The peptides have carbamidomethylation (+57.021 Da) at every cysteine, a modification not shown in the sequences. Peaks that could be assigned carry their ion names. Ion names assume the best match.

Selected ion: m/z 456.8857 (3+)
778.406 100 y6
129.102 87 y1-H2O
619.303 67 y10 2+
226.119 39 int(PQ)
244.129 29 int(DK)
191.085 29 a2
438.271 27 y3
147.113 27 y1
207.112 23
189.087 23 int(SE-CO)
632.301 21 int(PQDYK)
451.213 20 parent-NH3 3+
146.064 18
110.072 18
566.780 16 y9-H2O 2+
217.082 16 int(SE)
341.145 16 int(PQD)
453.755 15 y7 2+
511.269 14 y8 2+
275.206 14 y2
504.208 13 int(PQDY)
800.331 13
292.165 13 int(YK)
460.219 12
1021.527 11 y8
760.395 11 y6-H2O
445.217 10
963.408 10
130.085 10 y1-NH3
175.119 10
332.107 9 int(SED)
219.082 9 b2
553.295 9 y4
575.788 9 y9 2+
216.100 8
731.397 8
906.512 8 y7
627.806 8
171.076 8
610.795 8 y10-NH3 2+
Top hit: MSEDKPQDYKK
ID confidence: secure, 99%
Elemental formula: C58H93N15O21S; Calculated mass: 1367.6391 Da; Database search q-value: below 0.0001; Protein's organism: Bos taurus; Residues the ladder does not order: P6-Q7

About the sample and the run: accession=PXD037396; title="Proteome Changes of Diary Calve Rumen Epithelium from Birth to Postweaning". The origin of the sample is Bos taurus. Sample details: strain: Holstein; material: rumen epithelium. Proteolysis: trypsin. Precursors were fragmented using HCD; instrument: Q Exactive HF.